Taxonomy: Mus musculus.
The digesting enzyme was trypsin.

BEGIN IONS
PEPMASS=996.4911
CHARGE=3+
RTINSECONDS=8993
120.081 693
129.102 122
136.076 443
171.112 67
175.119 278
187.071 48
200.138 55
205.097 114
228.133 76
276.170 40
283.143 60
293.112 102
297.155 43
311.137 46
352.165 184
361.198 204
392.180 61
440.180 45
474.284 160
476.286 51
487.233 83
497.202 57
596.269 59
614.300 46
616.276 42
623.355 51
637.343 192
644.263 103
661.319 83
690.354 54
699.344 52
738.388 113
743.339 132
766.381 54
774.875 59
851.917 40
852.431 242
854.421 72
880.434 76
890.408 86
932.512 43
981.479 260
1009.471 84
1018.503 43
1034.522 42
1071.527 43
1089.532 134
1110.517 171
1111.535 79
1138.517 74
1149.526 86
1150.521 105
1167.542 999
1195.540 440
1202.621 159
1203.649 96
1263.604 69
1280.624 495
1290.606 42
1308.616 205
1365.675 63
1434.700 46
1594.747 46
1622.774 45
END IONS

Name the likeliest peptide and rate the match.
FGFYEVFKALYS(fo)NILGEENTYLWR
Certainty: high, 85%
Lower-ranked matches: something else (very low, 15%)

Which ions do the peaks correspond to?
120.081 = immonium F, 136.076 = immonium Y, 171.112 = LG internal, 175.119 = y1, 187.071 = GE internal, 200.138 = KA internal, 205.097 = b2, 228.133 = NI internal, 276.170 = FK internal, 283.143 = FY-CO internal, 293.112 = YE internal, 311.137 = FY internal, 352.165 = b3, 361.198 = y2, 392.180 = YEV internal, 440.180 = FYE internal, 474.284 = y3, 476.286 = KALY internal, 497.202 = GFYE internal, 616.276 = a5, 637.343 = y4, 644.263 = b5, 738.388 = y5, 743.339 = b6, 852.431 = y6, 854.421 = b14^2+, 890.408 = b7, 981.479 = y7, 1018.503 = b8, 1071.527 = b9-H2O, 1089.532 = b9, 1110.517 = y8, 1149.526 = y9-H2O, 1150.521 = y9-NH3, 1167.542 = y9, 1202.621 = b10, 1263.604 = y10-NH3, 1280.624 = y10, 1365.675 = b11, 1594.747 = b13, 1622.774 = y13

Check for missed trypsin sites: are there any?
1, located after K8.